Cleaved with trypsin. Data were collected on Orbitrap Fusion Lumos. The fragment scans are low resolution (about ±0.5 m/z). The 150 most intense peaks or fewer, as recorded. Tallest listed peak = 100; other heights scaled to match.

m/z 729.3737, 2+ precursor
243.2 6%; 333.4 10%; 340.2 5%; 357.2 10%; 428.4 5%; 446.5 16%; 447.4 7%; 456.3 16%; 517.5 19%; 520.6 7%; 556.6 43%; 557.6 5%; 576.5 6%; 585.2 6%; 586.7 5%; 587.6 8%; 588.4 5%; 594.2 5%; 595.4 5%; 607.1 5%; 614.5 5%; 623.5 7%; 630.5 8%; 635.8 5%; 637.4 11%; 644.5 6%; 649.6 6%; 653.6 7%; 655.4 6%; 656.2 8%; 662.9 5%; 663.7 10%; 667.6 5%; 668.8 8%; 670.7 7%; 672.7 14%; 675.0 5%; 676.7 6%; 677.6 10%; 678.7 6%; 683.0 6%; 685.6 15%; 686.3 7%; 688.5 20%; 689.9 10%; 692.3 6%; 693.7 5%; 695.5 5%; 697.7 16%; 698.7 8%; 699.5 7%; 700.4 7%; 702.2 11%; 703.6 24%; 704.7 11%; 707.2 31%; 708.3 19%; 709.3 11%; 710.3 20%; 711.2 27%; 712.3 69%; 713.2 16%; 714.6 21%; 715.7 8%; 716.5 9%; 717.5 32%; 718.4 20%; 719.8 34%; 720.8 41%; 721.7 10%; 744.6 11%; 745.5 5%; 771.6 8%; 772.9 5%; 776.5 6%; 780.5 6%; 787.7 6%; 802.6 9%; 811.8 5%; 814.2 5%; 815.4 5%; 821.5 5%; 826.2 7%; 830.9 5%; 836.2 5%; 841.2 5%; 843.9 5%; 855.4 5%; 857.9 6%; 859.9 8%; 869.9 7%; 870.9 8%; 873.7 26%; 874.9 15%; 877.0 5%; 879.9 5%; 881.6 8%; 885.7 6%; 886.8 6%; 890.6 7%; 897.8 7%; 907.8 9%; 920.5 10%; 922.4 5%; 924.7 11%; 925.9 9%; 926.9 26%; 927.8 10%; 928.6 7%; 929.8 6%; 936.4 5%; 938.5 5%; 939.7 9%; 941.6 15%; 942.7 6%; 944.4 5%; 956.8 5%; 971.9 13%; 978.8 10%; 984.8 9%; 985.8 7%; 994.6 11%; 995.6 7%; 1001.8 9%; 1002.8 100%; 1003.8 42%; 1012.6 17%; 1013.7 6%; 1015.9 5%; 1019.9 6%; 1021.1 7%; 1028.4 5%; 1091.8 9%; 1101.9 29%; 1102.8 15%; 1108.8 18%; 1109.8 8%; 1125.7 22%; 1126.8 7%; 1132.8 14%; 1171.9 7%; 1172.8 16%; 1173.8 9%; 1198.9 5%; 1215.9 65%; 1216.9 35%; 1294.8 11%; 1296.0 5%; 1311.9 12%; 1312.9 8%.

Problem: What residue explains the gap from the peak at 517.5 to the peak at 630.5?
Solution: The two peaks differ by 113.0; this matches leucine or isoleucine (L/I), residue mass 113.1.

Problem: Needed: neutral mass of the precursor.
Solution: 1456.733 Da [(m/z − 1.00728) × 2].

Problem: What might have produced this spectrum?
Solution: NQNVEENLALWK (99%)

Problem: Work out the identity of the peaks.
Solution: 333.4 is y2 | 446.5 is y3 | 517.5 is y4 | 630.5 is y5 | 744.6 is y6 | 873.7 is y7 | 1002.8 is y8 | 1101.9 is y9 | 1215.9 is y10 | 672.7 is y11++ | 357.2 is b3 | 456.3 is b4 | 714.6 is b6 | 941.6 is b8 | 1012.6 is b9 | 1125.7 is b10 | 1311.9 is b11 | 924.7 is b8-NH3 | 994.6 is b9-H2O | 1108.8 is b10-NH3 | 1294.8 is b11-NH3 | 720.8 is precursor-H2O++ | 715.7 is b6 13C | 745.5 is y6 13C | 874.9 is y7 13C | 942.7 is b8 13C | 1003.8 is y8 13C | 1013.7 is b9 13C | 1102.8 is y9 13C | 1109.8 is b10-NH3 13C | 1126.8 is b10 13C | 1216.9 is y10 13C | 1296.0 is b11-NH3 13C | 1312.9 is b11 13C

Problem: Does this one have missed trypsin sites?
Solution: None were missed.

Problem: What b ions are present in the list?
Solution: b3, b4, b6, b8, b9, b10 and b11.

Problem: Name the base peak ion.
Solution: m/z 1002.8 = y8; the last 8 residues (EENLALWK), charge 1+.

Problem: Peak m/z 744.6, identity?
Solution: The ion y6 accounts for m/z 744.6: the last 6 residues (NLALWK), charge 1+.